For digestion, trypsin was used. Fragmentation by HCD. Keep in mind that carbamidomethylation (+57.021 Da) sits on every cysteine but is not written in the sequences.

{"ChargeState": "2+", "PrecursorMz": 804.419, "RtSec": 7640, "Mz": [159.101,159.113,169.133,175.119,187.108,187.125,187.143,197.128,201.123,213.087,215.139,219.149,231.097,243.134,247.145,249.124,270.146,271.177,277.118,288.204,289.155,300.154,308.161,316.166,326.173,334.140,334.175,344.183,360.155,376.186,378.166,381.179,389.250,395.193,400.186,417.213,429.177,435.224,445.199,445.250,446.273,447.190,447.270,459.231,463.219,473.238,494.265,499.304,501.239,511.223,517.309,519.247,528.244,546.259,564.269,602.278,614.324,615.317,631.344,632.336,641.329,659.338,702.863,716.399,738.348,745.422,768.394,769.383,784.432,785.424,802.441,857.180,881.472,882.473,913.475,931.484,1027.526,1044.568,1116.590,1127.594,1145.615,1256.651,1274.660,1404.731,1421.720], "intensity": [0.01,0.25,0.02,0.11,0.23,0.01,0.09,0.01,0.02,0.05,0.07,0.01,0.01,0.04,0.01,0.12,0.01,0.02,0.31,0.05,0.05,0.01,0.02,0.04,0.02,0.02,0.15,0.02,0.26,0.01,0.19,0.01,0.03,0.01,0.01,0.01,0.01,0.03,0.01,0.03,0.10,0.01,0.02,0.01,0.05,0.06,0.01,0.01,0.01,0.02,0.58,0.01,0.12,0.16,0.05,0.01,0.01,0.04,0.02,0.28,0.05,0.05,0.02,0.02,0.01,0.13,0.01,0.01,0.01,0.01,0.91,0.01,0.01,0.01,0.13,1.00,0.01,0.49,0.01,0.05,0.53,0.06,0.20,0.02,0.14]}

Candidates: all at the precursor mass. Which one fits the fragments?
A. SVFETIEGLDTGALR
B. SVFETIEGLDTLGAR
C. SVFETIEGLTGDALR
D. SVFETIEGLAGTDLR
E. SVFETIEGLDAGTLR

E, that is, SVFETIEGLDAGTLR. Matched b and y ions per candidate: 15 for A, 14 for B, 14 for C, 14 for D and 17 for E.

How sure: near certain, 99%
Fragment annotation: a2+ (159.113), y1+ (175.119), b2+ (187.108), internal TI-CO (187.143), internal TI-H2O (197.128), internal ET-H2O (213.087), internal TI (215.139), internal VF-CO (219.149), internal ET (231.097), internal IE (243.134), internal VF (247.145), internal FE-CO (249.124), y2-NH3+ (271.177), internal FE (277.118), y2+ (288.204), internal IEG (300.154), b3-H2O+ (316.166), internal ETI-H2O (326.173), b3+ (334.175), internal ETI (344.183), internal FET-H2O (360.155), internal VFE (376.186), internal FET (378.166), y3+ (389.250), a4+ (435.224), y4+ (446.273), b4+ (463.219), y5+ (517.309), b5-H2O+ (546.259), b5+ (564.269), y6-H2O+ (614.324), y6+ (632.336), b6-H2O+ (659.338), y7+ (745.422), y8-H2O+ (784.432), y8+ (802.441), y9-H2O+ (913.475), y9+ (931.484), y10+ (1044.568), y11+ (1145.615), y12-H2O+ (1256.651), y12+ (1274.660), y13+ (1421.720)